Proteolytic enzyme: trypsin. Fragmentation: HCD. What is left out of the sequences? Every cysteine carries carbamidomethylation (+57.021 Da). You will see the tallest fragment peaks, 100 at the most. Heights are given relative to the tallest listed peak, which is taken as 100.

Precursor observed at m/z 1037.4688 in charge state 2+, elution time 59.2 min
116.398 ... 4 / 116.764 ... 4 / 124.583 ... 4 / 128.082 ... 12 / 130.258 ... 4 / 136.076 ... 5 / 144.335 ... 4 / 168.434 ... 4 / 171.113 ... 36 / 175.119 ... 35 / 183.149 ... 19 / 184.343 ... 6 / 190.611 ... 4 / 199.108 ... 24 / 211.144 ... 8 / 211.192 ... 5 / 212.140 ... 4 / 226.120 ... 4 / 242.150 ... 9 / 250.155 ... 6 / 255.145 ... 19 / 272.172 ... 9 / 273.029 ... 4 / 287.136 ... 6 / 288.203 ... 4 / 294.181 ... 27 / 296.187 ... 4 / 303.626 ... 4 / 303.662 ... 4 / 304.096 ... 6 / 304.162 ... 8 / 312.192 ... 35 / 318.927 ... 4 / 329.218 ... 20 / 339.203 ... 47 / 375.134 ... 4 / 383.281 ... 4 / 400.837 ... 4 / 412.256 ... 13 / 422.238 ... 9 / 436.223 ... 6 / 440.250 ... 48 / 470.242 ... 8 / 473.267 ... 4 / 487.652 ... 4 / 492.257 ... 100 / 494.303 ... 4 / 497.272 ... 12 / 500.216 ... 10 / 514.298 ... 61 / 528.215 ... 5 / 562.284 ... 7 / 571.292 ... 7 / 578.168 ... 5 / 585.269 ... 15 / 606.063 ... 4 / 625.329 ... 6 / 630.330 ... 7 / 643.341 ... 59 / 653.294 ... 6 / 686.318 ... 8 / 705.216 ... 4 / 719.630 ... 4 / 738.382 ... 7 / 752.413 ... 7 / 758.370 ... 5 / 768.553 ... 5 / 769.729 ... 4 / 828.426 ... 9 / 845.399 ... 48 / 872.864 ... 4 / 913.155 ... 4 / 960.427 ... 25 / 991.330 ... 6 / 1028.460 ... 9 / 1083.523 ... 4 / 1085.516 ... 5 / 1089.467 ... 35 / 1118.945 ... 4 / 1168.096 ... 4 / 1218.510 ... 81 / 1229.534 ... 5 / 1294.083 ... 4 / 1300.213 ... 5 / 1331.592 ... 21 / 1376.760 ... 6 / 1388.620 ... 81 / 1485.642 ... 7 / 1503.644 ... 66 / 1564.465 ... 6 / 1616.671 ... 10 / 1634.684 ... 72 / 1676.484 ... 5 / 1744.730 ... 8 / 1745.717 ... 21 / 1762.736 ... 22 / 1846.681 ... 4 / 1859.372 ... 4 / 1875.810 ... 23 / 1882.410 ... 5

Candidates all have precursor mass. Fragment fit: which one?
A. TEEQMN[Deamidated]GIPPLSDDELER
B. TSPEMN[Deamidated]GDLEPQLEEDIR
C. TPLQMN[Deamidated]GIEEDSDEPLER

Answer: C
For the b and y ions, the match counts are 2 for A, 2 for B and 20 for C.

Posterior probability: 99%
Labelled peaks: 171.113 = a2, 175.119 = y1, 183.149 = internal PL-CO, 199.108 = b2, 211.144 = internal PL, 242.150 = internal LQ, 287.136 = y2-NH3, 294.181 = b3-H2O, 304.096 = internal MN[Deamidated]G, 304.162 = y2, 312.192 = b3, 339.203 = internal PLQ, 375.134 = internal QMN[Deamidated], 412.256 = a4, 422.238 = b4-H2O, 440.250 = b4, 470.242 = internal PLQM, 497.272 = y4-NH3, 514.298 = y4, 571.292 = b5, 585.269 = internal PLQMN[Deamidated], 625.329 = y5-H2O, 643.341 = y5, 686.318 = b6, 758.370 = y6, 845.399 = y7, 872.864 = y15-H2O(2+), 960.427 = y8, 1028.460 = prec-H2O(2+), 1089.467 = y9, 1218.510 = y10, 1229.534 = b11, 1331.592 = y11, 1388.620 = y12, 1485.642 = y13-H2O, 1503.644 = y13, 1616.671 = y14-H2O, 1634.684 = y14, 1744.730 = y15-H2O, 1745.717 = y15-NH3, 1762.736 = y15